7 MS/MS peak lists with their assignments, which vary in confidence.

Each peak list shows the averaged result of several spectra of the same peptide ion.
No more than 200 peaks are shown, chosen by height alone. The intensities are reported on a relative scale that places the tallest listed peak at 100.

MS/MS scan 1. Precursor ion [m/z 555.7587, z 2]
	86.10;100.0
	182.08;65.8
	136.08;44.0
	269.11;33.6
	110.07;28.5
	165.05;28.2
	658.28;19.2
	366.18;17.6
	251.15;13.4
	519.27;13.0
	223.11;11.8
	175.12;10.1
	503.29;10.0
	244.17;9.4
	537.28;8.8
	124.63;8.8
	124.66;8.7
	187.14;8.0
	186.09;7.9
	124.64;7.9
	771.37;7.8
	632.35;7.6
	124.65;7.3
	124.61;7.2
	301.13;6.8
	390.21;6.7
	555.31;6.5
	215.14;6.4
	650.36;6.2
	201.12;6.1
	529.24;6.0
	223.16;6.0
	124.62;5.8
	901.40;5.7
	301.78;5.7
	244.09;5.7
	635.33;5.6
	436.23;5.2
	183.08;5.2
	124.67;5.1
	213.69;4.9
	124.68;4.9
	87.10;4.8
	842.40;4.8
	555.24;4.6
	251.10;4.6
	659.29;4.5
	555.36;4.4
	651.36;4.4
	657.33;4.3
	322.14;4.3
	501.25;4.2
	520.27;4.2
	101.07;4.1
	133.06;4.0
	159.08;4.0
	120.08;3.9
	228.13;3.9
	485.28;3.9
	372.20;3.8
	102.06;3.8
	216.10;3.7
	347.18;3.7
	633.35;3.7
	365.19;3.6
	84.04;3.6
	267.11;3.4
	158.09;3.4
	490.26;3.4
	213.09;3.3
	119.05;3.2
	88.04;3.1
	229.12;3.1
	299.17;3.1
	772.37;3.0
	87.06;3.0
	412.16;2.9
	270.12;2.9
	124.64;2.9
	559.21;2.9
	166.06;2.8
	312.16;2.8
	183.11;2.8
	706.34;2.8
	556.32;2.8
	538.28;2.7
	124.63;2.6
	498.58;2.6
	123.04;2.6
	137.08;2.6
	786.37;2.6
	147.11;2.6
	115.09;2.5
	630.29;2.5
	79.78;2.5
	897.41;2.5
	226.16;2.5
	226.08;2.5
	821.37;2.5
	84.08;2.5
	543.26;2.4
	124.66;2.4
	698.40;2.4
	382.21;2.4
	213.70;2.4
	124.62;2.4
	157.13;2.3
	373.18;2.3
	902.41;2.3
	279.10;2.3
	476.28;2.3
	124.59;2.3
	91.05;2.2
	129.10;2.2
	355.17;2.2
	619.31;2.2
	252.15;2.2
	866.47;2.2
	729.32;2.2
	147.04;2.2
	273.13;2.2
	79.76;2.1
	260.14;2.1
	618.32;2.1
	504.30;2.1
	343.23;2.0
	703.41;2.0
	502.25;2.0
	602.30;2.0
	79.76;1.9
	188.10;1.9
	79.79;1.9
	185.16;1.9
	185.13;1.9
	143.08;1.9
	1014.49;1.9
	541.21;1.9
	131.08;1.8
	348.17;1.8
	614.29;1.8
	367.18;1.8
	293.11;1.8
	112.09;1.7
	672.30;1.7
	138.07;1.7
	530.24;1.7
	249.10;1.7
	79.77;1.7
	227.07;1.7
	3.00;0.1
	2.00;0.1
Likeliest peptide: VEHYEIASY
Confidence in the match: secure
Explained peaks:
m/z 86.10: L/I immonium
m/z 182.08: y1+
m/z 136.08: Y immonium
m/z 269.11: y2+
m/z 110.07: H immonium
m/z 658.28: b5+
m/z 366.18: b3+
m/z 771.37: b6+
m/z 301.13: internal-HY
m/z 201.12: a2+
m/z 529.24: b4+
m/z 183.08: y1+ isotope
m/z 87.10: L/I immonium isotope
m/z 842.40: b7+
m/z 251.10: y2-H2O+
m/z 659.29: b5+ isotope
m/z 322.14: y3-H2O+
m/z 501.25: a4+
m/z 159.08: internal-AS
m/z 102.06: E immonium
m/z 84.04: E-H2O immonium
m/z 267.11: internal-EH
m/z 229.12: b2+
m/z 772.37: b6+ isotope
m/z 270.12: y2+ isotope
m/z 559.21: internal-EHYE
m/z 137.08: Y immonium isotope
m/z 630.29: a5+
m/z 543.26: internal-HYEI
m/z 157.13: internal-IA-CO
m/z 273.13: internal-HY-CO
m/z 502.25: a4+ isotope
m/z 185.13: internal-IA
m/z 131.08: internal-AS-CO
m/z 348.17: b3-H2O+
m/z 367.18: b3+ isotope
m/z 293.11: internal-YE
m/z 530.24: b4+ isotope
m/z 249.10: internal-EH-H2O

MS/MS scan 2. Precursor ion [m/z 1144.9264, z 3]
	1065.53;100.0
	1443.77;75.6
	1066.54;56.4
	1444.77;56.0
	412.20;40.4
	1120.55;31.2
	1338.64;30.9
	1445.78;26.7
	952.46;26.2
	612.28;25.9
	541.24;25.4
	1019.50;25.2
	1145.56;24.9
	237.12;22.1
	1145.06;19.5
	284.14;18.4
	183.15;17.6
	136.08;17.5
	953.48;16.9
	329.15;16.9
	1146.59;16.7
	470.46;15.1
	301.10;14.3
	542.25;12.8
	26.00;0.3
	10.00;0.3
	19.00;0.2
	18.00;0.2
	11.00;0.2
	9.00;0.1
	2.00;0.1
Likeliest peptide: VQESAHQTALPWQEALSIPLLTGLTEQEQSK
Confidence in the match: uncertain
Explained peaks:
m/z 1065.53: b10+
m/z 1443.77: y13+
m/z 1066.54: b10+ isotope
m/z 1444.77: y13+ isotope
m/z 412.20: internal-PWQ
m/z 1120.55: y10+
m/z 1445.78: y13+ 2nd isotope
m/z 612.28: internal-PWQEA
m/z 541.24: internal-PWQE
m/z 1019.50: y9+
m/z 237.12: y4-H2O++
m/z 284.14: internal-PW
m/z 329.15: internal-QEA
m/z 542.25: internal-PWQE isotope

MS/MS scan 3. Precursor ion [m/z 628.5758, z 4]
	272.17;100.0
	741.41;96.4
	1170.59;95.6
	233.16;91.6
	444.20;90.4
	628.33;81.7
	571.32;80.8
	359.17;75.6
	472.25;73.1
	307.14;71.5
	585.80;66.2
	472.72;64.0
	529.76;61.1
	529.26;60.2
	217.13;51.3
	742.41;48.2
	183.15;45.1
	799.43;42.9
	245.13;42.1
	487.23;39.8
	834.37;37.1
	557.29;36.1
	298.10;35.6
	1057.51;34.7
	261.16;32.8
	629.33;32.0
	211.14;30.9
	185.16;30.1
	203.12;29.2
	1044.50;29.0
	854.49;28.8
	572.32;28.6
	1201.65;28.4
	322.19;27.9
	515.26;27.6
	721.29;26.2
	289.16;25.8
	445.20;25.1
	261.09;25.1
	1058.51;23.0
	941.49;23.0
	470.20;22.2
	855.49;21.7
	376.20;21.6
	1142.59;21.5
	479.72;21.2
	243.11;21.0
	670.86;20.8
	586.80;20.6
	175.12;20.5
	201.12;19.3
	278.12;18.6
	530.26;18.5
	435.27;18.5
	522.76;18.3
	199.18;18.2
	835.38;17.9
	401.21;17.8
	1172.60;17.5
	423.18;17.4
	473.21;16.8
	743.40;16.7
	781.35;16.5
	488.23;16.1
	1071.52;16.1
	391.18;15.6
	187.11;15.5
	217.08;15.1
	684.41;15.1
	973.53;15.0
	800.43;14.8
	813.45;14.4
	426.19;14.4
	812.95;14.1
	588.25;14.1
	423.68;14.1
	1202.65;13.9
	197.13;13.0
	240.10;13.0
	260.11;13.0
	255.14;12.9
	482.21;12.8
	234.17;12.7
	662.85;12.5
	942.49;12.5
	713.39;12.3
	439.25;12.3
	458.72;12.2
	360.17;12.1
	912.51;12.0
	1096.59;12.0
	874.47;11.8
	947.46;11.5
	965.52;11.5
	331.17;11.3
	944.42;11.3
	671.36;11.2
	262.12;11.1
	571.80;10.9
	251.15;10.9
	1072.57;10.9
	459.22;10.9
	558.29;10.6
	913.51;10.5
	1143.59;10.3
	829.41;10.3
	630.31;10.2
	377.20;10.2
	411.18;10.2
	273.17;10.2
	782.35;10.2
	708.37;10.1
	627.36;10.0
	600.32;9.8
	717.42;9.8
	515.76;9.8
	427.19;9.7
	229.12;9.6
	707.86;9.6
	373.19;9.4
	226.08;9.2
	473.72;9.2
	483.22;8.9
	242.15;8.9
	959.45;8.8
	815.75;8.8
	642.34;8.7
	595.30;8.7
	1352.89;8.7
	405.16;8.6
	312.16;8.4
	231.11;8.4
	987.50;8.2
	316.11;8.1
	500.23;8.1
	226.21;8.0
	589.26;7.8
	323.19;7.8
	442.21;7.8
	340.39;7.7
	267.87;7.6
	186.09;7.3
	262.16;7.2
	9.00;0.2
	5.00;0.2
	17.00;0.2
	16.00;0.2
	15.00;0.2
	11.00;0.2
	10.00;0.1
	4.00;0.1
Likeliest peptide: VSGDRHEYLIPFN[Deamidated]QLLAIHC[Carbamidomethyl]K
Confidence in the match: secure
Explained peaks:
m/z 741.41: y6+
m/z 1170.59: b10+
m/z 444.20: y3+
m/z 307.14: y2+
m/z 585.80: b10++
m/z 472.72: b8++
m/z 529.76: b9++ isotope
m/z 529.26: b9++
m/z 742.41: y6+ isotope
m/z 557.29: y4+
m/z 1057.51: b9+
m/z 854.49: y7+
m/z 322.19: internal-AIH
m/z 515.26: b5+
m/z 445.20: y3+ isotope
m/z 1058.51: b9+ isotope
m/z 855.49: y7+ isotope
m/z 1142.59: a10+
m/z 530.26: b9++ 2nd isotope
m/z 435.27: internal-LAIH
m/z 473.21: b8++ isotope
m/z 743.40: y6+ 2nd isotope
m/z 781.35: b7+
m/z 391.18: b7++
m/z 187.11: b2+
m/z 426.19: y3-H2O+
m/z 482.21: internal-AIHC[Carbamidomethyl]
m/z 662.85: y11-NH3++
m/z 965.52: y8-NH3+
m/z 944.42: b8+
m/z 558.29: y4+ isotope
m/z 1143.59: a10+ isotope
m/z 829.41: b14++
m/z 411.18: internal-IHC[Carbamidomethyl]
m/z 782.35: b7+ isotope
m/z 708.37: b12++ isotope
m/z 707.86: b12++
m/z 473.72: b8++ 2nd isotope
m/z 323.19: internal-AIH isotope

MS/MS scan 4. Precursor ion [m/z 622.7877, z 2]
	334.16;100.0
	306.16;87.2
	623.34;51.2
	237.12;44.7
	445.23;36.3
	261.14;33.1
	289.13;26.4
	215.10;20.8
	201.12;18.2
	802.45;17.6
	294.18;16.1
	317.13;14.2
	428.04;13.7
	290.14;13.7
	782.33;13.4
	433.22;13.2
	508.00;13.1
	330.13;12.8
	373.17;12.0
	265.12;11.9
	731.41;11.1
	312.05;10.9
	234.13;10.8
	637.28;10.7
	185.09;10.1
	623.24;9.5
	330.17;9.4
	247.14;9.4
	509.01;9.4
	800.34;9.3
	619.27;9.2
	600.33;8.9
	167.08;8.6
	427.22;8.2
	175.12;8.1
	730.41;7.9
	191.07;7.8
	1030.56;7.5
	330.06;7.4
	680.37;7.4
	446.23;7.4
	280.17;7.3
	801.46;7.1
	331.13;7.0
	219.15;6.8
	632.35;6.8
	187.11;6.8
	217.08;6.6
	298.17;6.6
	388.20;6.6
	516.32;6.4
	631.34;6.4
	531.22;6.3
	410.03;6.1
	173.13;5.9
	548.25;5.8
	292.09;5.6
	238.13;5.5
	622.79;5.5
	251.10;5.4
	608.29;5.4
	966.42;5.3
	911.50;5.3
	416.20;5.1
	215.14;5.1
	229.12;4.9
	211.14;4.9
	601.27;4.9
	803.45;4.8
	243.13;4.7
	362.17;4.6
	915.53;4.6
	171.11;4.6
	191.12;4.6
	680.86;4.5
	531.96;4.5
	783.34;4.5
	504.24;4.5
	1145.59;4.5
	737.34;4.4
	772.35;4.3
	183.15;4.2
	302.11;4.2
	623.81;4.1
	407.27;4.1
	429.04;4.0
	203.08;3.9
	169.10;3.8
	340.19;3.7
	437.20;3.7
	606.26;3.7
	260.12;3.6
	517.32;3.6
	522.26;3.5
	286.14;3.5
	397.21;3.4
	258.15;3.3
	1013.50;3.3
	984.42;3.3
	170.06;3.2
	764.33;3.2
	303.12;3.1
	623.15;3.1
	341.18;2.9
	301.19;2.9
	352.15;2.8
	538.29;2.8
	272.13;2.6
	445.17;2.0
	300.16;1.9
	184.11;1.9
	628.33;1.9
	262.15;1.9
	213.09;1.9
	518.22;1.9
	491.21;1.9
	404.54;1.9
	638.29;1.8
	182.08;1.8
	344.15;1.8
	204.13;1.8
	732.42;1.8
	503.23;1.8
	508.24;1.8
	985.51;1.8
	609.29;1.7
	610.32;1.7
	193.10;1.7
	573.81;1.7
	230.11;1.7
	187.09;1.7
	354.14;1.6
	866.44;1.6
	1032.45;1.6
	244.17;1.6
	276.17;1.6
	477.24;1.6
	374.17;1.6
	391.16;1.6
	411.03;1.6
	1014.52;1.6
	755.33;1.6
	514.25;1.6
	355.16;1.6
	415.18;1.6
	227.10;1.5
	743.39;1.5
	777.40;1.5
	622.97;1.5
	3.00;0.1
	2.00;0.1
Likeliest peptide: TYSGLDYPSLE
Confidence in the match: secure
Explained peaks:
m/z 237.12: a2+
m/z 445.23: y4+
m/z 261.14: y2+
m/z 782.33: b7-H2O+
m/z 373.17: internal-SGLD
m/z 265.12: b2+
m/z 637.28: b6+
m/z 330.17: y3-H2O+
m/z 800.34: b7+
m/z 619.27: b6-H2O+
m/z 427.22: y4-H2O+
m/z 446.23: y4+ isotope
m/z 280.17: internal-PSL-H2O
m/z 298.17: internal-PSL
m/z 238.13: a2+ isotope
m/z 622.79: prec++
m/z 608.29: y5+
m/z 966.42: b9-H2O+
m/z 243.13: y2-H2O+
m/z 783.34: b7-H2O+ isotope
m/z 504.24: b5-H2O+
m/z 772.35: a7+
m/z 522.26: b5+
m/z 286.14: internal-GLD
m/z 258.15: internal-SGL
m/z 984.42: b9+
m/z 352.15: b3+
m/z 262.15: y2+ isotope
m/z 638.29: b6+ isotope
m/z 609.29: a6+
m/z 374.17: internal-SGLD isotope
m/z 391.16: b4-H2O+

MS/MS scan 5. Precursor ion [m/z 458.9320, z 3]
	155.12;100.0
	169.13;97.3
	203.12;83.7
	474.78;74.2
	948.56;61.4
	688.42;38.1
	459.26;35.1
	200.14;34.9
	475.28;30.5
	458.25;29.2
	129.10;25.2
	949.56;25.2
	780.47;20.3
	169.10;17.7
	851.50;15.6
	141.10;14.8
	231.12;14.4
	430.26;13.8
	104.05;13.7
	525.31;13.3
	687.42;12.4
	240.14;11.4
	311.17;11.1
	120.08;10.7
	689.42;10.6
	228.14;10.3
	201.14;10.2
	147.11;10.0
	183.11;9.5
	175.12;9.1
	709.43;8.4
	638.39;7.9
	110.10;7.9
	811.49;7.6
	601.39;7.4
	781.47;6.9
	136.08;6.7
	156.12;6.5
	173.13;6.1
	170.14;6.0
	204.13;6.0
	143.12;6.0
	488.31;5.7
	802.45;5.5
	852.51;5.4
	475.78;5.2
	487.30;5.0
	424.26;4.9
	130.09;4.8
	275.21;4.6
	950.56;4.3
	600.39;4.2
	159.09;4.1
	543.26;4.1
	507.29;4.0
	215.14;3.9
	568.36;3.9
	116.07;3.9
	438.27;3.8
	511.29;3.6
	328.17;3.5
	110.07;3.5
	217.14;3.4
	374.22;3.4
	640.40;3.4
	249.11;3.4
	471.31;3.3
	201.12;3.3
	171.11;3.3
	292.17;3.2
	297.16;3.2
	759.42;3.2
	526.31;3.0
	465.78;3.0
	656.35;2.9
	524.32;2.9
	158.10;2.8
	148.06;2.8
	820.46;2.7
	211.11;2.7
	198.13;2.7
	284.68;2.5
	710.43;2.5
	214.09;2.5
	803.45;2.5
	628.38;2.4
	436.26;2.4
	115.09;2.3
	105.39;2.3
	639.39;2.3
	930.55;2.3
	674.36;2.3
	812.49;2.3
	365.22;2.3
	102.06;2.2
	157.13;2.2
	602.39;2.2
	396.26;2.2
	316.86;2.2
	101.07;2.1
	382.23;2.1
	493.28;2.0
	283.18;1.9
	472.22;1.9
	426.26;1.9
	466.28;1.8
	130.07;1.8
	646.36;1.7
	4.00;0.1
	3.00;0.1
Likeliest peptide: VMPVPAAALSYKK
Confidence in the match: secure
Explained peaks:
m/z 203.12: a2+
m/z 474.78: y9++
m/z 948.56: y9+
m/z 475.28: y9++ isotope
m/z 129.10: y1-H2O+
m/z 949.56: y9+ isotope
m/z 780.47: y7+
m/z 851.50: y8+
m/z 231.12: b2+
m/z 104.05: M immonium
m/z 525.31: y4+
m/z 240.14: internal-PAA
m/z 311.17: internal-PAAA
m/z 147.11: y1+
m/z 709.43: y6+
m/z 638.39: y5+
m/z 781.47: y7+ isotope
m/z 136.08: Y immonium
m/z 204.13: a2+ isotope
m/z 852.51: y8+ isotope
m/z 475.78: y9++ 2nd isotope
m/z 424.26: internal-PAAAL
m/z 130.09: y1-NH3+
m/z 275.21: y2+
m/z 950.56: y9+ 2nd isotope
m/z 507.29: y4-H2O+
m/z 438.27: y3+
m/z 511.29: internal-PAAALS
m/z 328.17: b3+
m/z 526.31: y4+ isotope
m/z 465.78: y9-H2O++
m/z 524.32: y10++
m/z 710.43: y6+ isotope
m/z 436.26: internal-PVPAA
m/z 639.39: y5+ isotope
m/z 930.55: y9-H2O+
m/z 365.22: internal-PVPA
m/z 382.23: y11+++
m/z 426.26: y8++
m/z 466.28: y9-H2O++ isotope

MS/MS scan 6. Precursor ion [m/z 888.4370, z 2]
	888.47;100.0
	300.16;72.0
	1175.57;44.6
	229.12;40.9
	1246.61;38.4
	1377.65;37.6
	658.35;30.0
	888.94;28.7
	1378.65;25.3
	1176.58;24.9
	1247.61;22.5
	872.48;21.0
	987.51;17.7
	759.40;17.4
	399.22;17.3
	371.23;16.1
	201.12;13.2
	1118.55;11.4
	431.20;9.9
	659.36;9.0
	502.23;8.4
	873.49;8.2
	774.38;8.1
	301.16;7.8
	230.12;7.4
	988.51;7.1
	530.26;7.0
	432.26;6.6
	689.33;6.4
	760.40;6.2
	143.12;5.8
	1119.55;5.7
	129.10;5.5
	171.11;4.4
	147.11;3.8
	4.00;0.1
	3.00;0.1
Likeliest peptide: VEAVMAGMDITPEREK
Confidence in the match: secure
Explained peaks:
m/z 300.16: b3+
m/z 1175.57: y10+
m/z 229.12: b2+
m/z 1246.61: y11+
m/z 1377.65: y12+
m/z 658.35: y5+
m/z 1378.65: y12+ isotope
m/z 1176.58: y10+ isotope
m/z 1247.61: y11+ isotope
m/z 872.48: y7+
m/z 987.51: y8+
m/z 759.40: y6+
m/z 399.22: b4+
m/z 371.23: a4+
m/z 201.12: a2+
m/z 431.20: internal-EAVM
m/z 659.36: y5+ isotope
m/z 873.49: y7+ isotope
m/z 774.38: y14++
m/z 301.16: b3+ isotope
m/z 230.12: b2+ isotope
m/z 988.51: y8+ isotope
m/z 530.26: b5+
m/z 432.26: y3+
m/z 689.33: y12++
m/z 760.40: y6+ isotope
m/z 143.12: internal-AV-CO
m/z 129.10: y1-H2O+
m/z 171.11: internal-AV
m/z 147.11: y1+

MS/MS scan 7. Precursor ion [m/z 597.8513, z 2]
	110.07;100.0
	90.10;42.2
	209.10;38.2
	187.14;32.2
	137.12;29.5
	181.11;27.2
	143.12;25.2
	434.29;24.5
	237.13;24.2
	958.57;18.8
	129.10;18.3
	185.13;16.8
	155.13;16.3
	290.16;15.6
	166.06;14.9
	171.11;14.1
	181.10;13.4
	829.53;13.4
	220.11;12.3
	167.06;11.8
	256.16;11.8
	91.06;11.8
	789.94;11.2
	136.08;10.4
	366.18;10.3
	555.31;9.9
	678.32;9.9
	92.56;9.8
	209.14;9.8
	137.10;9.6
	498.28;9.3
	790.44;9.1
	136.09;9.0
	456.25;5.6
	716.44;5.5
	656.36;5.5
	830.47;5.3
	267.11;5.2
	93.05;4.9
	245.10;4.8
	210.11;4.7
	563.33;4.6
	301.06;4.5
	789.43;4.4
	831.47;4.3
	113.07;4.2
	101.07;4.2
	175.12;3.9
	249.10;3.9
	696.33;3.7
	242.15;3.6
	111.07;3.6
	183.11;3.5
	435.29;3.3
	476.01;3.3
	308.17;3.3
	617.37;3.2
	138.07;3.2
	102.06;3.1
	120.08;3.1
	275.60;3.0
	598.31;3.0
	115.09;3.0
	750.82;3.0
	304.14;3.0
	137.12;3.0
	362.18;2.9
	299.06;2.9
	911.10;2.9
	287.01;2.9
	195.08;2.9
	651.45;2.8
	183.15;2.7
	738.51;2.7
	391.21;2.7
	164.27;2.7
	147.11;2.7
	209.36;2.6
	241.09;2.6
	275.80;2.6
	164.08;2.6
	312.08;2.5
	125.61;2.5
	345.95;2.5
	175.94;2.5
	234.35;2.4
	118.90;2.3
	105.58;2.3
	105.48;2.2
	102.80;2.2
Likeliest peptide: VHELVSNLRK
Confidence in the match: secure
Explained peaks:
m/z 110.07: H immonium
m/z 237.13: b2+
m/z 958.57: y8+
m/z 129.10: y1-H2O+
m/z 829.53: y7+
m/z 366.18: b3+
m/z 209.14: a2+
m/z 716.44: y6+
m/z 111.07: H immonium isotope
m/z 617.37: y5+
m/z 102.06: E immonium
m/z 147.11: y1+

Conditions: The biological material was derived from Escherichia coli. The data were collected using HCD fragmentation.